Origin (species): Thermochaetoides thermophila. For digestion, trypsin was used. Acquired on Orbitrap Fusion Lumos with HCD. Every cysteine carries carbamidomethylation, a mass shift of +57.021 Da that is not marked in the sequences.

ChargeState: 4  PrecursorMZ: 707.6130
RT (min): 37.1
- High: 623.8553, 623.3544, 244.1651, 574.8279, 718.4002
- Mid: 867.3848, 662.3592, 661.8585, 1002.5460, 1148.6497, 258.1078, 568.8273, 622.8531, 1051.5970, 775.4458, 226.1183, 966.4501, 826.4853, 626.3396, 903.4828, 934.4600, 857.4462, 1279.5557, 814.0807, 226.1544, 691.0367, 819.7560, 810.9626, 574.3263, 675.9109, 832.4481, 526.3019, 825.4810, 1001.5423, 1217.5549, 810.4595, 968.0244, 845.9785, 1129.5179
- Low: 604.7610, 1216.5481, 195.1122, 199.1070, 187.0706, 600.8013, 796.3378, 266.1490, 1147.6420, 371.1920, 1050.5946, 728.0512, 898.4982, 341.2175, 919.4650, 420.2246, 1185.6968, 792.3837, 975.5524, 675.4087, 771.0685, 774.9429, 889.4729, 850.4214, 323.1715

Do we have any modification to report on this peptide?
None.

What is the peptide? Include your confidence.
AGELEEQHQDAALLADLGGPMRPRPR
Match confidence: 99%
Next best: none in contention

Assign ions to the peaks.
258.1078 b3
341.2175 y5++
371.1920 b4
568.8273 y10++
604.7610 b11++
626.3396 y11++
661.8585 y12++
662.3592 y12++ 13C
691.0367 y19+++
718.4002 y13++
774.9429 y14++
810.4595 y15++
810.9626 y15++ 13C
819.7560 y22+++
845.9785 y16++
857.4462 y23+++
919.4650 y25+++
1279.5557 b12

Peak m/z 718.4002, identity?
The peak at m/z 718.4002 is assigned to y13++, which represents the last 13 residues (LADLGGPMRPRPR), charge 2+.

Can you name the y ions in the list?
y5, y10, y11, y12, y13, y14, y15, y16, y19, y22, y23 and y25.

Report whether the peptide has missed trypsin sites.
None present.